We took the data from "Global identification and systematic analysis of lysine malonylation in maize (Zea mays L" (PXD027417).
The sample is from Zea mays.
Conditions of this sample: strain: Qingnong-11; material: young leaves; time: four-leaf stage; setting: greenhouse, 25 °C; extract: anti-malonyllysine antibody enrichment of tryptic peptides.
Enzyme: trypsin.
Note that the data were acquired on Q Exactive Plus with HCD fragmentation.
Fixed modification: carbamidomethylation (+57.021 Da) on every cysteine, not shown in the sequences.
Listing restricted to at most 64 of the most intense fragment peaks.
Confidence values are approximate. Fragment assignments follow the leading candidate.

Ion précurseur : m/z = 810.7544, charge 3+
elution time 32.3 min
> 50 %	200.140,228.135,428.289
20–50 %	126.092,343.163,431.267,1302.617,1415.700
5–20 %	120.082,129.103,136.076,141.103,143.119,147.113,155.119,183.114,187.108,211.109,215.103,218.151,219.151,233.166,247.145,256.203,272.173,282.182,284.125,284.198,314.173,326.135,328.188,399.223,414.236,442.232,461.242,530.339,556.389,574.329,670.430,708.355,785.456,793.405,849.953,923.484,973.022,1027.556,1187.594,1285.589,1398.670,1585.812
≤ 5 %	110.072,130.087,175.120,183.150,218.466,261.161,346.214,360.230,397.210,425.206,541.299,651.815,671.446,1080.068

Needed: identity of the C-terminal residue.
K, lysine.

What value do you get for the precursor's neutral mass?
The m/z less the proton mass (1.00728), all multiplied by 3, is 2429.241 Da.

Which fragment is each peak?
y_1 +K	147.11
y_2 +A	218.15
y_4 +PL	428.29
y_5 +K	556.39
y_6 +N	670.43
y_7 +D	785.46
y_9 +NQ	1027.56
y_10 +C	1187.59
y_11 +D	1302.62
y_11++	651.82
y_12 +L	1415.70
y_12++	708.36
b_2 +NL	228.14
b_3 +D	343.16
b_4 +V	442.23
b_5 +V	541.30
y_1-H2O	129.10
y_1-NH3	130.09
y_11-NH3	1285.59
y_12-NH3	1398.67
b_2-NH3	211.11
b_3-NH3	326.14
b_4-NH3	425.21
a_2	200.14
a_4	414.24
int(DV-CO)	187.11
int(DV)	215.10
int(VF-CO)	219.15
int(FL-CO)	233.17
int(VF)	247.15
int(FL)	261.16
int(PLA)	282.18
int(DVV)	314.17
int(LK[Malonyl])	328.19
int(VVF)	346.21
int(VFL)	360.23
int(DVVF)	461.24
int(VFLK[Malonyl])	574.33
Imm-F	120.08

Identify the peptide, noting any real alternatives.
NLDVVFLK[Malonyl]LDCNQDNKPLAK
P(correct): 0.99

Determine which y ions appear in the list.
y1, y2, y4, y5, y6, y7, y9, y10, y11 and y12.